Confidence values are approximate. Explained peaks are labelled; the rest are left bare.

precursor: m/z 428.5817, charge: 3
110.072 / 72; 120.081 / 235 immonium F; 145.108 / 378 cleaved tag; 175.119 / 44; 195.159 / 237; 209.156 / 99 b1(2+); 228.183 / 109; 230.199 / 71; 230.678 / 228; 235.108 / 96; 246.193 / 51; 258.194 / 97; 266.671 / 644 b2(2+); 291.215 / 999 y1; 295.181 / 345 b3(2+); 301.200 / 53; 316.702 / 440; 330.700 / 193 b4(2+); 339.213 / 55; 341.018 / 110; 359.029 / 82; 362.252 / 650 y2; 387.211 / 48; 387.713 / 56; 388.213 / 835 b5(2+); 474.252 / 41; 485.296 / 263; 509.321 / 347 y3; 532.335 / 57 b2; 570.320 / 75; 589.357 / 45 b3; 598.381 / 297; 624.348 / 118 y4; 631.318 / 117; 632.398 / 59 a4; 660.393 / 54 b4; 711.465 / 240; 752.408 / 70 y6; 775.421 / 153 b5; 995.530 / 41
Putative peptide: [iTRAQ4plex]-K[iTRAQ4plex]DGADFAK[iTRAQ4plex]
Probability: 99%
Theoretical neutral mass: 1282.7247 Da; Share of listed intensity explained: 64%; Bond coverage: 7 of 7; Observed mass: 1282.723 Da

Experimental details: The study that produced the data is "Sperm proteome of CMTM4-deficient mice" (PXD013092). The sample was taken from Mus musculus. Sample conditions: material: sperm; itraq mix: Cmtm4 knockout and wild type. Enzyme: trypsin. MS used: Q Exactive.